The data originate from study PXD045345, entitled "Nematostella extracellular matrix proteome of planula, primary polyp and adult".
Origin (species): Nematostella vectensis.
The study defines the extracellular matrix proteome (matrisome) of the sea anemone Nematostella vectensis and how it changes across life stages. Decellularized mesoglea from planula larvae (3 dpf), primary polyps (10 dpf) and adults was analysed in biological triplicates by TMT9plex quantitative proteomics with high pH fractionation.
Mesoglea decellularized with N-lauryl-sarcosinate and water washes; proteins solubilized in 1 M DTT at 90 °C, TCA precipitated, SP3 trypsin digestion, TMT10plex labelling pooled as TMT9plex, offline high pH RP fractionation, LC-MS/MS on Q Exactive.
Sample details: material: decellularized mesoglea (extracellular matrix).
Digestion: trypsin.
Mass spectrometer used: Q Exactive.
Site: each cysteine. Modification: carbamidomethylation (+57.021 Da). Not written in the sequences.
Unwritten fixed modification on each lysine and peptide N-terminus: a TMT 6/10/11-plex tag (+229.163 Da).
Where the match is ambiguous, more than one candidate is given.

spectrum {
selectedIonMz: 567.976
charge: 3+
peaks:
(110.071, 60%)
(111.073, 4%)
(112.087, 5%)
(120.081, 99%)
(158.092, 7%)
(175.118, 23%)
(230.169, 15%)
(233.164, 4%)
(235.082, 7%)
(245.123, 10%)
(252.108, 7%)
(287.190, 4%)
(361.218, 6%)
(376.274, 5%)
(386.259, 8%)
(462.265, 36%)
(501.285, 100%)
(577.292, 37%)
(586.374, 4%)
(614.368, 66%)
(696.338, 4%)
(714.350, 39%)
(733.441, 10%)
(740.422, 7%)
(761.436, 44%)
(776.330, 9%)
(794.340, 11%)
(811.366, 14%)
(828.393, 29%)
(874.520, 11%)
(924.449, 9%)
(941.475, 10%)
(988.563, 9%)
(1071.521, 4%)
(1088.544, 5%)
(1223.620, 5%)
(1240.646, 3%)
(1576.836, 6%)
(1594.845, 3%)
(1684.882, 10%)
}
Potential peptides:
1. GVDIFLNHDTVSR: very high
Modifications: only the fixed ones; Matched intensity: 92%; Cleavages seen: 11 of 12; Organism: Nematostella vectensis; Measured neutral mass: 1700.906 Da; Residues whose order the peaks leave open: V11-S12
Interpreted peaks:
- 175.118: y1
- 361.218: y3
- 462.265: y4
- 577.292: y5
- 714.350: y6
- 828.393: y7
- 941.475: y8
- 1088.544: y9
- 287.190: b1
- 386.259: b2
- 501.285: b3
- 614.368: b4
- 761.436: b5
- 874.520: b6
- 988.563: b7
- 1240.646: b9
- 158.092: y1-NH3
- 245.123: y2-NH3
- 696.338: y6-H2O
- 811.366: y7-NH3
- 924.449: y8-NH3
- 1071.521: y9-NH3
- 1223.620: b9-NH3
- 586.374: a4
- 733.441: a5
- 252.108: int NH
- 110.071: imm. H
- 112.087: imm. R-NH3
- 120.081: imm. F
- 230.169: cleaved tag
- 111.073: imm. H M+1